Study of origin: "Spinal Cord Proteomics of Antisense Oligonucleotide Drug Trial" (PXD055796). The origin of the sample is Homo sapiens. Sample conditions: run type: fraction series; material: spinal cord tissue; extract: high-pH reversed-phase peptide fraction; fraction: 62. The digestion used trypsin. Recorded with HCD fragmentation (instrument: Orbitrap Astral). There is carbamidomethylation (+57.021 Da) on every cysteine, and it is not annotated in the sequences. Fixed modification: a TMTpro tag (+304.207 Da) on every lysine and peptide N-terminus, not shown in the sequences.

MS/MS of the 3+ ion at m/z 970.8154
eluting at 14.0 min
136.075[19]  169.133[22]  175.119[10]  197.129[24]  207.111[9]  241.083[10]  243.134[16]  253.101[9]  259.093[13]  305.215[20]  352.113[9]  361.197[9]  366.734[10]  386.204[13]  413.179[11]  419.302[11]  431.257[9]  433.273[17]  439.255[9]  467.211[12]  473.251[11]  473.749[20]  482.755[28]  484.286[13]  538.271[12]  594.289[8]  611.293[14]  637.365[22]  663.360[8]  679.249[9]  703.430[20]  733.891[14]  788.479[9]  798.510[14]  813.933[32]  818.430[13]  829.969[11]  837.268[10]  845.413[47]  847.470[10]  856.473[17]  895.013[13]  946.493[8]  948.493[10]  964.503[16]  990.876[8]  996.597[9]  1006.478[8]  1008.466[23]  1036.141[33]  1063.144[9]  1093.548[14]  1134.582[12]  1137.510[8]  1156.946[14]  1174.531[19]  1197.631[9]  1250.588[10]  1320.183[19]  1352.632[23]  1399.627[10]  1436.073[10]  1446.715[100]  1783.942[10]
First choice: QFGPTEEEEIPVLEYPMQQWR (99%)
PTMs: only the fixed ones
Formula: C126[13C]7H197N29[15N]2O40S
Theoretical neutral mass: 2909.4230 Da
Mass error: +0.5 ppm
Share of listed intensity explained: 34%
Protein's organism: Homo sapiens
Neutral mass: 2909.424 Da
Residues the ladder does not order: F2-G3, P4-E6, E8-I10, P11-V12, P16-Q19
Assignments: 136.075 -> imm Y | 175.119 -> y1 | 305.215 -> intact tag | 361.197 -> y2 | 433.273 -> b1 | 439.255 -> int EIPV | 637.365 -> b3 | 818.430 -> b5-NH3 | 845.413 -> y6 | 946.493 -> b6-H2O | 964.503 -> b6 | 1008.466 -> y7 | 1093.548 -> b7 | 1137.510 -> y8 | 1250.588 -> y9 | 1446.715 -> y11